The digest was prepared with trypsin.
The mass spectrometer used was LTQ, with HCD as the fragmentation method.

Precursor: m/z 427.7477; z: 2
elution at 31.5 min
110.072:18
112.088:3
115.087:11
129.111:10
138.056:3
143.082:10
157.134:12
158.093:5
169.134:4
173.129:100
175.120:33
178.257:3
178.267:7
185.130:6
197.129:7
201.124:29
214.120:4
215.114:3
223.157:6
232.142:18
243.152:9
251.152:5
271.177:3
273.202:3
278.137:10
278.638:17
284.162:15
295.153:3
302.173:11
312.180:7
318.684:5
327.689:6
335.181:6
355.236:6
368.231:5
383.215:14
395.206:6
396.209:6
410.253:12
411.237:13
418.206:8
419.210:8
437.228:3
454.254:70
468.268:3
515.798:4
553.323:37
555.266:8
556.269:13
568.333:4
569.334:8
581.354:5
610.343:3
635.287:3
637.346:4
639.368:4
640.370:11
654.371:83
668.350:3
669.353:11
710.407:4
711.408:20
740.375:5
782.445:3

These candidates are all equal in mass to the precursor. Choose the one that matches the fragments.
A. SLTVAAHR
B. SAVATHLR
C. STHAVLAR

Select A (SLTVAAHR). Matches (b and y ions) = 9 for A, 1 for B and 1 for C.

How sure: 0.99
Peaks accounted for:
- y1, 175.120
- y2, 312.180
- y3, 383.215
- y4, 454.254
- y5, 553.323
- y6, 654.371
- y6²⁺, 327.689
- b2, 201.124
- b3, 302.173
- y1-NH3, 158.093
- y2-NH3, 295.153
- y4-NH3, 437.228
- y6-NH3, 637.346
- y6-H2O²⁺, 318.684
- b3-H2O, 284.162
- a2, 173.129
- internal-AA-CO, 115.087
- internal-AA, 143.082
- Imm-H, 110.072
- Imm-R-NH3, 112.088